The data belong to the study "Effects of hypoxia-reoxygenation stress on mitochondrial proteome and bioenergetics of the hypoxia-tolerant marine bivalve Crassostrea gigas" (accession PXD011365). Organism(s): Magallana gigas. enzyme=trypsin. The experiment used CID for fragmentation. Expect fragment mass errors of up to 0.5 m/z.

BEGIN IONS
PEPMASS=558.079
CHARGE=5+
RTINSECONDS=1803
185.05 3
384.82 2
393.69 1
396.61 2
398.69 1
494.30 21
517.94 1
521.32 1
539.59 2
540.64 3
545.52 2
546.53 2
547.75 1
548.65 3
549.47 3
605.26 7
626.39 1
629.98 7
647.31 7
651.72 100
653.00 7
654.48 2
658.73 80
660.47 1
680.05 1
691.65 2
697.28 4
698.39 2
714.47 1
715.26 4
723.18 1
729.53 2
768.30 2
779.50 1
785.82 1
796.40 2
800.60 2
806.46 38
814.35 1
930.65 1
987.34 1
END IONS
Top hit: AISVDDNVPETESKDQKPVADDSKAK [0.90]
Elemental formula: C116H192N32O47; Calculated mass: 2785.3618 Da; Explained intensity: 71%; Backbone bonds with an ion: 6 of 25; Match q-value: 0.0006; Neutral mass: 2785.359 Da
Ion assignments: y12^2 = 651.72; y18^3 = 658.73; y19^3 = 691.65; y20^3 = 729.53; y22^3 = 806.46; b2 = 185.05; b7 = 715.26; b7-18 = 697.28